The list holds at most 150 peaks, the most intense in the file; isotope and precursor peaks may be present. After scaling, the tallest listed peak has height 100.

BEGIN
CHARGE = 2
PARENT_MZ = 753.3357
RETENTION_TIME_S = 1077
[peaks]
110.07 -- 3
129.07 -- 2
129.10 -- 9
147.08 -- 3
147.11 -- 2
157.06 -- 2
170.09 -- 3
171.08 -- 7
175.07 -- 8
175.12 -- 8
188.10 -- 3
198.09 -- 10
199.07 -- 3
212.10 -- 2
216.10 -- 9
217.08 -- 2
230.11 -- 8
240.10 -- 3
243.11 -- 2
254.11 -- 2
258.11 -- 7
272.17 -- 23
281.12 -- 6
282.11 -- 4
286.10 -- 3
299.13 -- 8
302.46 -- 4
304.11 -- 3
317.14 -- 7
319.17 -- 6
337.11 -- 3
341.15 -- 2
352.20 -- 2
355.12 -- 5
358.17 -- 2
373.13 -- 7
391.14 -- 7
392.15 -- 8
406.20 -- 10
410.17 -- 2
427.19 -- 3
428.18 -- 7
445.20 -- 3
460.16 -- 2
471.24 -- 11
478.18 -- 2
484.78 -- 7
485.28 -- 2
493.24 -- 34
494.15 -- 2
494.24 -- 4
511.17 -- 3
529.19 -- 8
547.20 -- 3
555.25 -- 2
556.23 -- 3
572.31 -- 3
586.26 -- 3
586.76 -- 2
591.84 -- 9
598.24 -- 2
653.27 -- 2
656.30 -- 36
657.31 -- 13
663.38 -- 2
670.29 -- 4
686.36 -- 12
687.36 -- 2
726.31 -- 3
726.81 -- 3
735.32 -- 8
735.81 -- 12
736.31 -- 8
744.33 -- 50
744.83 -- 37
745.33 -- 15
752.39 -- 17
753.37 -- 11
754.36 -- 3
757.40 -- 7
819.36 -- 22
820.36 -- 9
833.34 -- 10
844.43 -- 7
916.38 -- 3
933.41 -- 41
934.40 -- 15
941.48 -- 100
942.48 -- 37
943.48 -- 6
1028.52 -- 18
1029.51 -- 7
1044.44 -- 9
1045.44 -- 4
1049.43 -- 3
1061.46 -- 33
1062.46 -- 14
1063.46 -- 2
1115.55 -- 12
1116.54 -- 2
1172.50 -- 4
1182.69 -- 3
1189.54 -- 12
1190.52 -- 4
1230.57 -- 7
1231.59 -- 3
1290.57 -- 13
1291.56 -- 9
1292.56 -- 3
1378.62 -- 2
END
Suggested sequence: QSTQQNYYSSGSR [firm]
Modified residues: none; Calculated monoisotopic mass: 1504.6542 Da; Precursor error: +1.7 ppm; Matched intensity: 48%; Backbone bonds with an ion: 10 of 12; Protein match: Uncharacterized protein (A0A7M6W8J7); Residues: 178-190; Protein's organism: Nasonia vitripennis; Observed mass: 1504.657 Da; Order taken from the database: Q1-S2, G11-S12
What each peak is: 175.12 y1, 319.17 y3, 406.20 y4, 493.24 y5, 656.30 y6, 819.36 y7, 933.41 y8, 1061.46 y9, 1290.57 y11, 216.10 b2, 317.14 b3, 445.20 b4, 916.38 y8-NH3, 1044.44 y9-NH3, 1172.50 y10-NH3, 586.26 y10-H2O++, 198.09 b2-H2O, 199.07 b2-NH3, 299.13 b3-H2O, 427.19 b4-H2O, 428.18 b4-NH3, 555.25 b5-H2O, 556.23 b5-NH3, 833.34 b7-NH3, 188.10 a2, 744.33 precursor-H2O++, 212.10 int(TQ-H2O), 230.11 int(TQ), 243.11 int(QN), 358.17 int(TQQ), 494.24 y5 isotope, 586.76 y10-H2O++ isotope, 657.31 y6 isotope, 744.83 precursor-H2O++ isotope, 745.33 precursor-H2O++ 2nd isotope, 820.36 y7 isotope, 934.40 y8 isotope, 1045.44 y9-NH3 isotope, 1062.46 y9 isotope, 1063.46 y9 2nd isotope
Apparently also in the isolation window: SSTDSSPSANSNVPR (2+, m/z 753.35): 175.07 b2, 272.17 y2, 391.14 b4, 478.18 b5, 485.28 y4, 686.36 y6, 757.40 y7, 844.43 y8, 941.48 y9, 1028.52 y10, 1115.55 y11, 1230.57 y12

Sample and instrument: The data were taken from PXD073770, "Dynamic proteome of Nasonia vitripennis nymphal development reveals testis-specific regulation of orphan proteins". Source organism: Nasonia vitripennis. The sample was digested using trypsin. Measured on Q Exactive HF.